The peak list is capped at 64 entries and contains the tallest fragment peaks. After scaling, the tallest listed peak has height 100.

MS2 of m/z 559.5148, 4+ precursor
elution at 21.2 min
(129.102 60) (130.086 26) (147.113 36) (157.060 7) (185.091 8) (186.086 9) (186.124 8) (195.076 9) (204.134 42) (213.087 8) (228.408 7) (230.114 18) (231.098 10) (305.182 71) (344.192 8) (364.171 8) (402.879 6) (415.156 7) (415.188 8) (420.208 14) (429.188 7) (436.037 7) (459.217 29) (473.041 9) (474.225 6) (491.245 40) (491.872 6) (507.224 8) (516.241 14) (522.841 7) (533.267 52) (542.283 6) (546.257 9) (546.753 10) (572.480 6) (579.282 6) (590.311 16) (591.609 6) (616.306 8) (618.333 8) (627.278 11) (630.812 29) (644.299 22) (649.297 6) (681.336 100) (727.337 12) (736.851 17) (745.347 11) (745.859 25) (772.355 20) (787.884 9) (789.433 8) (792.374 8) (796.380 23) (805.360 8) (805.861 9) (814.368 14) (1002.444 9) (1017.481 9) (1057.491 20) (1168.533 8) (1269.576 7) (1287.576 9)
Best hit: KTNDGQTETSRPQSDVADTGK, almost certain
Theoretical neutral mass: 2234.0411 Da | Backbone bonds with an ion: 15 of 20 | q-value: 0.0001 | Order taken from the database: K1-N3, S10-R11, P12-Q13, S14-D15
Matched peaks: 147.11 y1, 204.13 y2, 305.18 y3, 420.21 y4, 491.25 y5, 590.31 y6, 792.37 y8, 1017.48 y10, 630.81 y12^2, 681.34 y13^2, 745.86 y14^2, 796.38 y15^2, 344.19 b3, 459.22 b4, 230.11 b4^2, 516.24 b5, 644.30 b6, 745.35 b7, 129.10 y1-H2O, 130.09 y1-NH3, 186.12 y2-H2O, 736.85 y14-H2O^2, 627.28 b6-NH3, 727.34 b7-H2O, 364.17 b7-H2O^2, 429.19 b8-NH3^2, 814.37 b15-H2O^2, 616.31 a6, 186.09 int GQ, 213.09 int TE-H2O, 231.10 int TE, 415.16 int NDGQ

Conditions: Material from Marchantia polymorpha was analysed. Proteolytic enzyme: trypsin. Acquisition: HCD on Orbitrap Exploris 480.